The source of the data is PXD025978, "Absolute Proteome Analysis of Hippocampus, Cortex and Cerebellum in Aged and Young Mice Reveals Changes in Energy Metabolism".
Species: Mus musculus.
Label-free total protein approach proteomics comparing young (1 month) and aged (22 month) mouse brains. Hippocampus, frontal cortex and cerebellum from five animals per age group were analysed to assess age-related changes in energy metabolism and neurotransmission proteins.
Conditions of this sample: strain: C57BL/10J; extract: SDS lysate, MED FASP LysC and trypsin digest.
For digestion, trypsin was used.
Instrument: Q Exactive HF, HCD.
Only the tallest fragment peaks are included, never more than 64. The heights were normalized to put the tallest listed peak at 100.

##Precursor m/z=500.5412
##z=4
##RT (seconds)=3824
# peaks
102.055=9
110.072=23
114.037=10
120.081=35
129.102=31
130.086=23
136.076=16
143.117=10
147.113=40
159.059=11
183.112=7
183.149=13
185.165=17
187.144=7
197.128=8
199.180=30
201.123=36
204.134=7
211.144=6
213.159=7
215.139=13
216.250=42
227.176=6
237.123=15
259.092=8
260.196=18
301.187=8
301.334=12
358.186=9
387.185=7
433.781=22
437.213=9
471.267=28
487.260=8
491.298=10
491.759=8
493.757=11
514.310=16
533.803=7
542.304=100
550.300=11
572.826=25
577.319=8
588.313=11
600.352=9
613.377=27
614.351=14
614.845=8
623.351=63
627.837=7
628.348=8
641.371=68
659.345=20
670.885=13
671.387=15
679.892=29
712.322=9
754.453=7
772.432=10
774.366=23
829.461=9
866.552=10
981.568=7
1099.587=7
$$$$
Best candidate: NRSLAVLTYDHSRILLK
Probability correct: 99%
Monoisotopic mass: 1998.1374 Da; Intensity explained: 66%; From protein: Receptor-type tyrosine-protein phosphatase N2 (Ptprn2, P80560); Protein positions: 760-776; Organism: Mus musculus; Neutral mass: 1998.136 Da
Peak annotations: 147.113 y1, 260.196 y2, 187.144 y3(2+), 866.552 y7, 433.781 y7(2+), 491.298 y8(2+), 572.826 y9(2+), 623.351 y10(2+), 679.892 y11(2+), 358.186 b3, 471.267 b4, 542.304 b5, 641.371 b6, 754.453 b7, 129.102 y1-H2O, 130.086 y1-NH3, 614.351 y10-H2O(2+), 670.885 y11-H2O(2+), 514.310 a5, 613.377 a6, 183.112 int(SL-H2O), 185.165 int(VL-CO), 197.128 int(LT-H2O), 199.180 int(IL-CO), 201.123 int(SL), 213.159 int(VL), 215.139 int(LT), 227.176 int(IL), 110.072 imm(H), 136.076 imm(Y), 671.387 y11-H2O(2+) isotope